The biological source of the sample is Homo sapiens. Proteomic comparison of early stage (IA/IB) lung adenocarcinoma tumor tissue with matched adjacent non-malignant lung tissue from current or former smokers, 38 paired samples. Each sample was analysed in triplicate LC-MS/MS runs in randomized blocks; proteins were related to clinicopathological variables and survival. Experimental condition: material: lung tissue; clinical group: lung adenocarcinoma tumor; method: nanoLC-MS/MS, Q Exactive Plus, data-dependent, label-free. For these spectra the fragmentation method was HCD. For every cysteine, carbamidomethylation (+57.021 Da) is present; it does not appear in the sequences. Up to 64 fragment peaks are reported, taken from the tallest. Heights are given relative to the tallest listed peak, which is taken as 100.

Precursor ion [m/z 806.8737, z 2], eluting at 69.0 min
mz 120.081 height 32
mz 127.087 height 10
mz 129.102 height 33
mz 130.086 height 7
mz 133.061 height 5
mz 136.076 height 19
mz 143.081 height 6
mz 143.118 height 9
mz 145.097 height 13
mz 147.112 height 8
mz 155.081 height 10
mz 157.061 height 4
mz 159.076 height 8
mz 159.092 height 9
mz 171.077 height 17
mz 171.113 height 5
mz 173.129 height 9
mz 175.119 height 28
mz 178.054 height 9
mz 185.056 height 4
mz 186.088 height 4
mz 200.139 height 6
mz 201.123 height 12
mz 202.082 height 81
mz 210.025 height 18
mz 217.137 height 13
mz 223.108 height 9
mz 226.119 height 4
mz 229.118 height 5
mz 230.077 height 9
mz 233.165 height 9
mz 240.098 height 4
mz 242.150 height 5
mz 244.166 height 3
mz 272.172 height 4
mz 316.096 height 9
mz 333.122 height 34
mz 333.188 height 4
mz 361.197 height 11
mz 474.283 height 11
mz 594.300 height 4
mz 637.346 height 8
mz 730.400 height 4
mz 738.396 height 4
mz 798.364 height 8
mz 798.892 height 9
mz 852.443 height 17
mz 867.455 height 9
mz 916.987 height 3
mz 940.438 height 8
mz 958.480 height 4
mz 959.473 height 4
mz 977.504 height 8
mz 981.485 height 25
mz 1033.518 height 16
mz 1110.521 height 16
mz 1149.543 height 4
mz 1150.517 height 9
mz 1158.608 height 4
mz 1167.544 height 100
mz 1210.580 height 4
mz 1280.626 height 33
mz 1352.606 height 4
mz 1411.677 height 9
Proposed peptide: SNMLGEENTYLWR [0.99]
Elemental formula: C70H105N19O23S
Explained intensity: 56%
Bonds covered: 11 of 12
From protein: Solute carrier family 25 member 3 (SLC25A3, Q00325)
Protein's organism: Homo sapiens
Order taken from the database: S1-N2
Identified fragments:
136.076 Imm-Y
143.118 internal-LG-CO
159.092 Imm-W
171.113 internal-LG
175.119 y1
185.056 b2-NH3
202.082 b2
316.096 b3-NH3
333.122 b3
361.197 y2
474.283 y3
637.346 y4
738.396 y5
798.364 precursor-NH3++
852.443 y6
981.485 y7
1110.521 y8
1149.543 y9-H2O
1150.517 y9-NH3
1167.544 y9
1280.626 y10
1411.677 y11